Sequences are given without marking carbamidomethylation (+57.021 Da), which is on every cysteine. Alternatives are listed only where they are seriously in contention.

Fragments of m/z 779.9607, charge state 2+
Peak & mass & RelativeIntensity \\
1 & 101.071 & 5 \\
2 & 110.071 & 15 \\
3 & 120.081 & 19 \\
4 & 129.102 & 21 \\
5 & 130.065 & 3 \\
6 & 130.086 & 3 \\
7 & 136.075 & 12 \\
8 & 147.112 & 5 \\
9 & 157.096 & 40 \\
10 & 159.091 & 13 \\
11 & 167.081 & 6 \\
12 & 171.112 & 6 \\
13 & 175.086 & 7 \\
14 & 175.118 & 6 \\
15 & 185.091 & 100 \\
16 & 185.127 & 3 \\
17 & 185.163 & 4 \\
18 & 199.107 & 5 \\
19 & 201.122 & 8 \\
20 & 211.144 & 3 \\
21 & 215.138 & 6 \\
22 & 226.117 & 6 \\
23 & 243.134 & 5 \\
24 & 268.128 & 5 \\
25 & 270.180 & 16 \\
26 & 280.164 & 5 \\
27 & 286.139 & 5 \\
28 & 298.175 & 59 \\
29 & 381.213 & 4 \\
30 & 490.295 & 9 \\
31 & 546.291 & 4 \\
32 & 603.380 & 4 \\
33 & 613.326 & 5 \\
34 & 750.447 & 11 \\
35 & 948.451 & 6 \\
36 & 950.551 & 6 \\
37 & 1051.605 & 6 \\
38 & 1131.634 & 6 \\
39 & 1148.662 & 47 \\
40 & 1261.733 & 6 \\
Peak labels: y1 (147.112), y4 (490.295), y5 (603.380), y6 (750.447), y9 (1051.605), y10 (1148.662), b2 (185.091), b3 (298.175), y1-H2O (129.102), y1-NH3 (130.086), y10-NH3 (1131.634), b2-H2O (167.081), b3-H2O (280.164), a2 (157.096), a3 (270.180), PT-CO internal (171.112), AI internal (185.127), PT internal (199.107), SI internal (201.122), LP internal (211.144), LT internal (215.138), PTS-H2O internal (268.128), PTS internal (286.139), PTSIF internal (546.291), imm(F) (120.081)
Likeliest peptide: (ac)-AAILPTSIFLTNKK (moderate)
Observed mass: 1557.907 Da

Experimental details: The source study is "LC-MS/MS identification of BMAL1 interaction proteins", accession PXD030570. Sample: Homo sapiens. Pull-down proteins separated by gel; bands excised and in-gel digested; nanoLC (Easy nLC 1000) coupled to Q Exactive, data-dependent acquisition, MS1 resolution 70,000, m/z 300–1600. For digestion, trypsin was used. Spectra from Q Exactive, fragmentation method HCD.